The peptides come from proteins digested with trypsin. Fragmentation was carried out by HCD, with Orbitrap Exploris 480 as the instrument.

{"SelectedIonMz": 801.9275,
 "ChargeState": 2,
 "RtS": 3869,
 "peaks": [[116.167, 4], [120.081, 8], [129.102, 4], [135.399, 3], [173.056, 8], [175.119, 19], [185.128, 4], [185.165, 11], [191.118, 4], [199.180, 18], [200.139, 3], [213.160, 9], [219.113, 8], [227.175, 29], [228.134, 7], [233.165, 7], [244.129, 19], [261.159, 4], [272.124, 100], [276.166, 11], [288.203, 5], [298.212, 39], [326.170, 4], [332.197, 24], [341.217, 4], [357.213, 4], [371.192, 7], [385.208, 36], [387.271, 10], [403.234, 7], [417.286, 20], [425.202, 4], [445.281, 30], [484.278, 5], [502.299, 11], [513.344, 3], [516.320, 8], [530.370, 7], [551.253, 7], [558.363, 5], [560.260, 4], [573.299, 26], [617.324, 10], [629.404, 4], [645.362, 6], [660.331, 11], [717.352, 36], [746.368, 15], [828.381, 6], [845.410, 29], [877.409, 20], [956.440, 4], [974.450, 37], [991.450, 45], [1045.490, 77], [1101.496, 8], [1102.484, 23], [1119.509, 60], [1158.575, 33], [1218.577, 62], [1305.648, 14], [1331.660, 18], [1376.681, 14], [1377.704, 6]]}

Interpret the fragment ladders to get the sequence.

Precursor (2+) at m/z 801.9275: neutral mass 1601.840 Da.

The y ions, taken from the C-terminus, build up from water plus a proton (19.018):
y1 175.119: +156.101 = R
y2 276.166: +101.047 = T
y(n) 573.299: +297.133 = an unread stretch
y(n) 660.331: +87.032 = S
y(n) 717.352: +57.021 = G
y(n) 845.410: +128.058 = Q
y(n) 974.450: +129.040 = E
y(n) 1045.490: +71.040 = A
y(n) 1158.575: +113.085 = L/I
y(n) 1305.648: +147.073 = F
y(n) 1376.681: +71.033 = A
What is left from the last y ion to MH+: 226.17 = possibly L/I + L/I

b series, N-terminal end first, starting from the mass of a proton (1.007):
b2 227.175: +226.168 = possibly L/I + L/I
b3 298.212: +71.037 = A
b4 445.281: +147.069 = F
b5 558.363: +113.082 = L/I
b6 629.404: +71.041 = A

From these steps alone: {226.168}AFLAEQGS{297.133}TR. L = Leu or Ile.

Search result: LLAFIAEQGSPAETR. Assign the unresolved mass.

226.168 = LL (calculated 226.168)
297.133 = PAE (calculated 297.132)
Peptide mass: 1601.841 Da (calculated).

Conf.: 0.99
Peaks accounted for: 175.119 is y1 | 276.166 is y2 | 573.299 is y5 | 660.331 is y6 | 717.352 is y7 | 845.410 is y8 | 974.450 is y9 | 1045.490 is y10 | 1158.575 is y11 | 1305.648 is y12 | 1376.681 is y13 | 227.175 is b2 | 298.212 is b3 | 445.281 is b4 | 558.363 is b5 | 629.404 is b6 | 828.381 is y8-NH3 | 956.440 is y9-H2O | 199.180 is a2 | 417.286 is a4 | 530.370 is a5 | 185.128 is int. LA | 191.118 is int. AF-CO | 219.113 is int. AF | 233.165 is int. FI-CO | 261.159 is int. FI | 332.197 is int. LAF | 403.234 is int. AFIA | 120.081 is imm. F
Probable co-eluting peptide: DGVIVQNMEDDVIR, 2+, precursor 801.89. Ions: 173.056 is b2 | 272.124 is b3 | 288.203 is y2 | 385.208 is b4 | 387.271 is y3 | 484.278 is b5 | 502.299 is y4 | 617.324 is y5 | 746.368 is y6 | 877.409 is y7 | 991.450 is y8 | 1119.509 is y9 | 1218.577 is y10 | 1331.660 is y11